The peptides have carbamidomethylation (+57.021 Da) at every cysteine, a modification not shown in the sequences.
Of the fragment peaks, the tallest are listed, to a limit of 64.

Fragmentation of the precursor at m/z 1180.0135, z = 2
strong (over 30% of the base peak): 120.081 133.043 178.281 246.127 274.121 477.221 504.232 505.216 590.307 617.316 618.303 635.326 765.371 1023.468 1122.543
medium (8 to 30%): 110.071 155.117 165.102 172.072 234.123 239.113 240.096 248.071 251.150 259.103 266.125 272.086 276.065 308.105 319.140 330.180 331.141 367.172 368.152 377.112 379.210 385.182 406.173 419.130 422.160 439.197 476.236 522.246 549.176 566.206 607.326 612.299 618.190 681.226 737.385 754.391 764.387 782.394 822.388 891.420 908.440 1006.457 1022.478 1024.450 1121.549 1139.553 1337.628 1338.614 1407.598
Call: QQQHLFGSNVTDCSGNFCLF, strong, 90%
PTMs: only the fixed ones
Elemental formula: C101H147N29O33S2
Calculated monoisotopic mass: 2358.0158 Da
Precursor mass error: -1.4 ppm
Cleavages seen: 6 of 19
Protein: Serotransferrin (TF, P02787)
Precursor neutral mass: 2358.012 Da
Order taken from the database: G7-V10, T11-F17, C18-F20
Annotation:
505.216	b4-NH3
246.127	int. CL-CO
618.303	b5-NH3
120.081	imm F
765.371	b6-NH3
635.326	b5
1023.468	b9-NH3
504.232	b4-H2O
617.316	b5-H2O
133.043	imm C(cam)
1122.543	b10-NH3
274.121	int. CL
308.105	int. FC
110.071	imm H
1338.614	b12-NH3
1022.478	b9-H2O
782.394	b6
522.246	b4
764.387	b6-H2O
822.388	b7-NH3
367.172	b3-H2O
607.326	a5
259.103	int. GSN
406.173	int. FGSN
319.140	int. GNF
908.440	b8-H2O
385.182	b3
248.071	int. CS
239.113	b2-H2O
1139.553	b10
612.299	b11-NH3++
251.150	int. HL
368.152	b3-NH3
240.096	b2-NH3
1121.549	b10-H2O
439.197	y3
266.125	int. QH
1337.628	b12-H2O
379.210	int. QHL
172.072	int. GN
276.065	int. DC
377.112	int. TDC

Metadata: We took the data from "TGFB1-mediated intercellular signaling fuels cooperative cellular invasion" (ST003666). Species sampled: Homo sapiens. Conditioned media from leader and follower cultures; label-free LC-MS/MS proteomics on Orbitrap Fusion Lumos, searched against human UniProtKB/Swiss-Prot. Sample conditions: material: conditioned medium; strain: leader subpopulation. Proteolysis: trypsin. Instrument: Thermo Orbitrap Fusion Lumos Tribrid, HCD.